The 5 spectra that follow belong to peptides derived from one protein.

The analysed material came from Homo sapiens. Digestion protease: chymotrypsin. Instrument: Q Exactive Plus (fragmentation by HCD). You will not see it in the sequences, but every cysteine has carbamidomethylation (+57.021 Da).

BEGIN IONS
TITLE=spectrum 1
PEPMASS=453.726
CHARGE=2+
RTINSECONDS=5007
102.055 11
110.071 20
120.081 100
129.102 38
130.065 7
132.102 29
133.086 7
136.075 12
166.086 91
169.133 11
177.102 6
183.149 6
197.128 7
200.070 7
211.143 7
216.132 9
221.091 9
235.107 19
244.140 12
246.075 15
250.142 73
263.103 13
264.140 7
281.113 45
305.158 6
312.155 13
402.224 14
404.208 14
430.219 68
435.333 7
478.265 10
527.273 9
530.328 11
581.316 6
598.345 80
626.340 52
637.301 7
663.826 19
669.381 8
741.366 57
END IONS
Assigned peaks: 166.086 y1 +F, 281.113 y2 +D, 244.140 b2 +RS, 430.219 b3 +W, 527.273 b4 +P, 264.140 b4^2+, 626.340 b5 +V, 741.366 b6 +D, 263.103 y2-H2O, 305.158 b5-NH3^2+, 402.224 a3, 598.345 a5, 169.133 int. PV-CO, 197.128 int. PV, 312.155 int. PVD, 120.081 imm F
Best candidate: RSWPVDF (99%)

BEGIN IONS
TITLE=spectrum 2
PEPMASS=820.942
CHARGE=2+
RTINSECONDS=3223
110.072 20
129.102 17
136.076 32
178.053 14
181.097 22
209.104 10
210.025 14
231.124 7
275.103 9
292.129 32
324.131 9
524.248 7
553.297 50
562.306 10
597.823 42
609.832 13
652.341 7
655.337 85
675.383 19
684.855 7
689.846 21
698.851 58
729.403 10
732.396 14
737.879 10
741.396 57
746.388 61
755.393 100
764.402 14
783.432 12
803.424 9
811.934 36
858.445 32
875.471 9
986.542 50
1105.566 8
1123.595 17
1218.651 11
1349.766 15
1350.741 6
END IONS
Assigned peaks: 655.337 y6, 783.432 y7 +K, 1349.766 y12, 675.383 y12^2+, 292.129 b2 +YQ, 729.403 b6, 858.445 b7 +E, 986.542 b8 +K, 1123.595 b9 +H, 562.306 b9^2+, 597.823 b10^2+ +A, 698.851 b12^2+ +DS, 755.393 b13^2+ +I, 275.103 b2-NH3, 553.297 b9-H2O^2+, 689.846 b12-H2O^2+, 746.388 b13-H2O^2+, 811.934 prec-H2O^2+, 209.104 int. HA, 324.131 int. HAD, 110.072 imm H, 136.076 imm Y
Best candidate: YQPRALEKHADSIL (99%)

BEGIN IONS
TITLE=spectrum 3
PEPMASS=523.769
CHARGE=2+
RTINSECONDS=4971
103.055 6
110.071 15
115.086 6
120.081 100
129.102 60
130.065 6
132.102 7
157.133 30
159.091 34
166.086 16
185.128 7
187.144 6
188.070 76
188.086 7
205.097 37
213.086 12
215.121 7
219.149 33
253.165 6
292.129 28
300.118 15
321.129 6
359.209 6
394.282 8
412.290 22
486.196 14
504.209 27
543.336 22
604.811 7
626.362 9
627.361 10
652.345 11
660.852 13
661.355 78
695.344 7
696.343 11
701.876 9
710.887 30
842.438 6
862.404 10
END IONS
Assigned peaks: 205.097 y1 +W, 292.129 y2 +S, 504.209 y4 +PD, 862.404 y7 +KVM, 185.128 b2 +AL, 412.290 b4 +KV, 543.336 b5 +M, 842.438 b8 +PDS, 486.196 y4-H2O, 394.282 b4-H2O, 157.133 a2, 300.118 int. PDS, 359.209 int. KVM, 159.091 imm W
Best candidate: ALKVMPDSW (99%)

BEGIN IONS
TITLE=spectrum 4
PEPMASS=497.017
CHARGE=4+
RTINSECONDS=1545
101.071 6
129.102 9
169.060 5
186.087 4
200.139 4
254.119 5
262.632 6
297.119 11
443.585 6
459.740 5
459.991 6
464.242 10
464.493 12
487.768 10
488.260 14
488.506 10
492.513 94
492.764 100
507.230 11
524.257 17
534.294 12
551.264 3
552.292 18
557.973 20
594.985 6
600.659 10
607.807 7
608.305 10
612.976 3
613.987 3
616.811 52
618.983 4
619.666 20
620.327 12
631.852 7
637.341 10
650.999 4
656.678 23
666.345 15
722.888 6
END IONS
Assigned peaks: 487.768 y8^2+, 552.292 y9^2+ +E, 616.811 y10^2+ +E, 666.345 y11^2+ +V, 722.888 y12^2+ +L, 534.294 y13^3+ +R, 557.973 y14^3+ +A, 600.659 y15^3+ +Q, 619.666 y16^3+ +G, 186.087 b2 +QG, 607.807 y10-H2O^2+, 169.060 b2-NH3, 297.119 b3-NH3, 524.257 b5-NH3, 262.632 b5-NH3^2+, 637.341 b6-NH3, 101.071 a1, 492.513 prec-H2O^4+, 492.764 prec-NH3^4+, 200.139 int. AK, 608.305 y10-H2O^2+ isotope
Best candidate: QGQARLVEECNGRRAKL (99%)

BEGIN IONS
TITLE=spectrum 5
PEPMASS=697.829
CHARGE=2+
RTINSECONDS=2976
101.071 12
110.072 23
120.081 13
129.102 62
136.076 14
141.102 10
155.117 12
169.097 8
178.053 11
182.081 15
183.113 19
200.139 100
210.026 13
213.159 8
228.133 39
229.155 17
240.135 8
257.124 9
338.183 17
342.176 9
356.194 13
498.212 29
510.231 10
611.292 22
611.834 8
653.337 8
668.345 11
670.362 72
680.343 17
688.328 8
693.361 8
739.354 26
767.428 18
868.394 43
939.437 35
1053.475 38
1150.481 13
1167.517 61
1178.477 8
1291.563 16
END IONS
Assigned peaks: 182.081 y1 +Y, 338.183 y2 +R, 498.212 y3 +C, 611.292 y4 +L, 739.354 y5 +Q, 868.394 y6 +E, 939.437 y7 +A, 1053.475 y8 +N, 1167.517 y9 +N, 228.133 b2 +NL, 342.176 b3 +N, 1150.481 y9-NH3, 510.231 b5-NH3, 200.139 a2, 101.071 imm Q, 136.076 imm Y
Best candidate: NLNNAEQLCRY (99%)

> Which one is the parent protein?
Phosphatidylserine lipase ABHD16A (ABHD16A, O95870).

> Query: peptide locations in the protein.
YQPRALEKHADSIL (48-61), RSWPVDF (154-160), QGQARLVEECNGRRAKL (239-255), ALKVMPDSW (387-395), NLNNAEQLCRY (408-418).

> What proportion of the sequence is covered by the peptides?
The covered part amounts to 58 of 558 residues (10%).